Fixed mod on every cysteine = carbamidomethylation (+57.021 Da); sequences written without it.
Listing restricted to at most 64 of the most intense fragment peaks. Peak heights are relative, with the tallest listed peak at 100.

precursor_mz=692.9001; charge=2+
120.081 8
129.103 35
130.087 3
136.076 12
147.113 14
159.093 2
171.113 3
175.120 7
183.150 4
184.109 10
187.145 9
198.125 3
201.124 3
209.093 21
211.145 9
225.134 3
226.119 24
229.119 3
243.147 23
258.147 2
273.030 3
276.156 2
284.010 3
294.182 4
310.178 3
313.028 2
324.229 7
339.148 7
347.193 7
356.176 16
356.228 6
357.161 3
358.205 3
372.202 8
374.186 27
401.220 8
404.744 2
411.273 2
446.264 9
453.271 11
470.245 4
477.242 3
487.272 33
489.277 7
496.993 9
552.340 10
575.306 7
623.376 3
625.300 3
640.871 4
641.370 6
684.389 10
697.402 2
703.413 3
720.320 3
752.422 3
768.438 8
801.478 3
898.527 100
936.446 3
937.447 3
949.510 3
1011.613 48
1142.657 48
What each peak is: 898.527 -> y8 | 1011.613 -> y9 | 1142.657 -> y10 | 129.103 -> y1-H2O | 487.272 -> b4 | 374.186 -> b3 | 226.119 -> b2-NH3 | 243.147 -> b2 | 356.176 -> b3-H2O | 147.113 -> y1 | 453.271 -> int PLLE | 552.340 -> int PLLEV | 684.389 -> prec-NH3++ | 446.264 -> y4 | 211.145 -> int LP | 324.229 -> int LPL | 347.193 -> y3 | 575.306 -> y5 | 470.245 -> b4-NH3 | 183.150 -> int LP-CO | 357.161 -> b3-NH3 | 171.113 -> int VA | 130.087 -> y1-NH3 | 623.376 -> int PLLEVA | 229.119 -> int EV | 801.478 -> y7 | 225.134 -> b2-H2O | 201.124 -> int EV-CO | 258.147 -> y2-H2O | 697.402 -> b6 | 276.156 -> y2
Sequences that fit:
* NKMLPLLEVAEK - high, 99%
Modified residues: none | Calculated mass: 1383.7796 Da | Explained intensity: 73% | Cleavages seen: 10 of 11 | Protein match: Olfactomedin-like protein 3 (OLFML3, Q9NRN5) | Residues: 60-71 | Species: Homo sapiens | Residues the ladder does not order: N1-K2

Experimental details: The analysed material came from Homo sapiens. Digested with trypsin. Fragmentation: HCD.